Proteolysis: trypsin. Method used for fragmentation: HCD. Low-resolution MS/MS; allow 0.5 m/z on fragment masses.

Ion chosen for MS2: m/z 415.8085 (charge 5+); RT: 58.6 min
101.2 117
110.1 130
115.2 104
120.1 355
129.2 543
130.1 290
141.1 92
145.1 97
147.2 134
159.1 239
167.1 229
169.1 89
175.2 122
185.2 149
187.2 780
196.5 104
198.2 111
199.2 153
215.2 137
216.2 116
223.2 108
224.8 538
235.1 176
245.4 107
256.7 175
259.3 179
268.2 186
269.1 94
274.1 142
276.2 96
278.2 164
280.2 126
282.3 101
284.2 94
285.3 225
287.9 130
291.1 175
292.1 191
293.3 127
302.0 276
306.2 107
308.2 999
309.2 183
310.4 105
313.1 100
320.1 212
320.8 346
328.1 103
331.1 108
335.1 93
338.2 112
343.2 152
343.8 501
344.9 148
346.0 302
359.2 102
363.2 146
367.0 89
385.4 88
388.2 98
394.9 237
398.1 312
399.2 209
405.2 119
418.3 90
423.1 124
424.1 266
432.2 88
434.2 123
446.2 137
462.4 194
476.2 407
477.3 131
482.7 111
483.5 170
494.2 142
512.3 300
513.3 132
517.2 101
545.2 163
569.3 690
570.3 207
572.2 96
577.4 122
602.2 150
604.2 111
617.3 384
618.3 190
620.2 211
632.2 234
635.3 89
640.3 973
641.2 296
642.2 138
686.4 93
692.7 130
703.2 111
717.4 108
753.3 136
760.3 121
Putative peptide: [+57.0215]-LHPASGADSKDWLAGPHMK (55%); LH[+57.0215]PASGADSKDWLAGPHMK (20%)
Localization is not certain.
Fragment assignments for the leading candidate: 278.2 [y2+], 512.3 [y4+], 569.3 [y5+], 640.3 [y6+], 320.8 [y6++], 753.3 [y7+], 635.3 [y11++], 308.2 [b2+], 405.2 [b3+], 476.2 [b4+], 620.2 [b6+], 129.2 [y1-H2O+], 398.1 [y3-NH3+], 545.2 [b5-H2O+], 602.2 [b6-H2O+], 280.2 [a2+], 110.1 [imm(H)], 159.1 [imm(W)], 477.3 [b4+ iso1], 513.3 [y4+ iso1], 570.3 [y5+ iso1], 641.2 [y6+ iso1]